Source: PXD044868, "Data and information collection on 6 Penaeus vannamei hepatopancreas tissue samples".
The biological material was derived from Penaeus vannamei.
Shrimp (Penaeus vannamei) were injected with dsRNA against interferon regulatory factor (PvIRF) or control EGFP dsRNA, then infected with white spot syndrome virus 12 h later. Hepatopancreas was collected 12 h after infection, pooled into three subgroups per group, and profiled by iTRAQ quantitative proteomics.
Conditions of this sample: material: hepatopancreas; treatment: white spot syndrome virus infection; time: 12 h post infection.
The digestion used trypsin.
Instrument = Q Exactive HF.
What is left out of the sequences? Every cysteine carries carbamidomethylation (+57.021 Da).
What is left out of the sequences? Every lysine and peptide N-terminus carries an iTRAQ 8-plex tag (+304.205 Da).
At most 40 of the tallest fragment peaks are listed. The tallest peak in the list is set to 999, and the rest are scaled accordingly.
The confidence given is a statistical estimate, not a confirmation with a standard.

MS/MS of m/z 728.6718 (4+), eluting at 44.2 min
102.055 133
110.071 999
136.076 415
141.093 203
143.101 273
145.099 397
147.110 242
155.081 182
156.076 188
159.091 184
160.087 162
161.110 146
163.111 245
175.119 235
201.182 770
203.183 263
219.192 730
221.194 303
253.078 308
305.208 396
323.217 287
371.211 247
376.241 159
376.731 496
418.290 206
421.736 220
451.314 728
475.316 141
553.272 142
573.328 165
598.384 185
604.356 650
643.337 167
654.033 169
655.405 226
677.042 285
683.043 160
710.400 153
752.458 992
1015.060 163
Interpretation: GLEHTGGTLDKLESIPGFK
Assignment confidence: high
PTMs: only the fixed ones | Calculated mass: 2910.6583 Da | Explained intensity: 47% | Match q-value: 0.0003 | Precursor neutral mass: 2910.658 Da
Annotated peaks:
y1	451.314
y2	598.384
y3	655.405
y4	752.458
y4 2+	376.731
b2	475.316
b3	604.356
b4 2+	371.211
b5 2+	421.736
b10 2+	643.337
b11 3+	573.328
b13 3+	654.033
b14 3+	683.043
b14-H2O 2+	1015.060
int PG	155.081
imm. E	102.055
imm. H	110.071